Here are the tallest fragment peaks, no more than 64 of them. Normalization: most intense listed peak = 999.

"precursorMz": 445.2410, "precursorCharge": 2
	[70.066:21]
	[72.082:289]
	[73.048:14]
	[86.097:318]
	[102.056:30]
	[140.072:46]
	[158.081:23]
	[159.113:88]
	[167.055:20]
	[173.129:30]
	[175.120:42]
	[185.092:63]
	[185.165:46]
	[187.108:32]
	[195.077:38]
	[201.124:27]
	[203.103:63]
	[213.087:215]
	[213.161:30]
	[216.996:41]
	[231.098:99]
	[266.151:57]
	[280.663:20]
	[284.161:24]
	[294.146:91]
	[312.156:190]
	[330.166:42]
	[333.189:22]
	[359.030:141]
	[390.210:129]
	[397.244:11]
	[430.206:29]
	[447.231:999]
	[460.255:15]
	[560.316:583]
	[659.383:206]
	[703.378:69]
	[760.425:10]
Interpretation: ETVLGGGTR
How sure: very strong
Not ruled out: none found
PTMs: none | Mass error: +1.1 ppm | Organism: Homo sapiens | Measured neutral mass: 888.467 Da | Order taken from the database: G7-T8
Ion assignments:
175.120: y1
333.189: y3
390.210: y4
447.231: y5
560.316: y6
280.663: y6(2+)
659.383: y7
760.425: y8
231.098: b2
330.166: b3
430.206: y5-17
213.087: b2-18
312.156: b3-18
102.056: a1
203.103: a2
173.129: int. TV-28
185.165: int. VL-28
201.124: int. TV
213.161: int. VL
72.082: immonium V
86.097: immonium L/I

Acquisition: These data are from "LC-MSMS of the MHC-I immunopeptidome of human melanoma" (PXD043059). Sample source (organism): Homo sapiens. Experimental condition: extract: MHC class I immunoprecipitated peptides. These peptides were analyzed without prior protease digestion. Source instrument: orbitrap.